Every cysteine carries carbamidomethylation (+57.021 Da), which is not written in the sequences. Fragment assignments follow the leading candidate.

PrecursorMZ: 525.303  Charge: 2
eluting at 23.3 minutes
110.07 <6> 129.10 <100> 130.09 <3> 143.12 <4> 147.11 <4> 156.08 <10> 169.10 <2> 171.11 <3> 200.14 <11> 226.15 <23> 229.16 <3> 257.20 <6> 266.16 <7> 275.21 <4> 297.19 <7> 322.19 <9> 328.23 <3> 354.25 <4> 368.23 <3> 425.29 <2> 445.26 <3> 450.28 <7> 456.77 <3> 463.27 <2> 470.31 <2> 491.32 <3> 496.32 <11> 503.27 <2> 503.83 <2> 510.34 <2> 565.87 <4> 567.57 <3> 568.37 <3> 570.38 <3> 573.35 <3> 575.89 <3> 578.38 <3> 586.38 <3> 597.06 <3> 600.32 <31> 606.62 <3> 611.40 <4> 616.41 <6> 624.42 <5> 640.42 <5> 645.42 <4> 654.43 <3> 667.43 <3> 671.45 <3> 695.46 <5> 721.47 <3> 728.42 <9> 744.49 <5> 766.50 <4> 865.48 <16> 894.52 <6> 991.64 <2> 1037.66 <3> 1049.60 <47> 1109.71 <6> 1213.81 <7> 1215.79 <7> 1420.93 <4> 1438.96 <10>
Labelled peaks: y1 +H (156.08) | y4 +PLH (503.27) | y5 +P (600.32) | y6 +K (728.42) | y7 +H (865.48) | b3 +ALH (322.19) | b4 +K (450.28) | precursor (1049.60) | imm H (110.07)
Possible peptides: {"ALHKPPLHH": "almost certain, 99%"}
PTMs: none
Chemical formula: C49H76N16O10
Calculated mass: 1048.5930 Da
Share of listed intensity explained: 29%
Bond coverage: 5 of 8
From protein: Cleavage and polyadenylation specificity factor subunit 1 (CPSF1, Q10570)
Position in protein: 683-691
Precursor neutral mass: 1048.591 Da
Order not shown by the fragments: A1-L2, P6-H8

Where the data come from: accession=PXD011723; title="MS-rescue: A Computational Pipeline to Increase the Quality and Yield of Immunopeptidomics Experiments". Taxon: Homo sapiens. There was no protease digestion in this experiment. Note that the instrument was Orbitrap Fusion Lumos.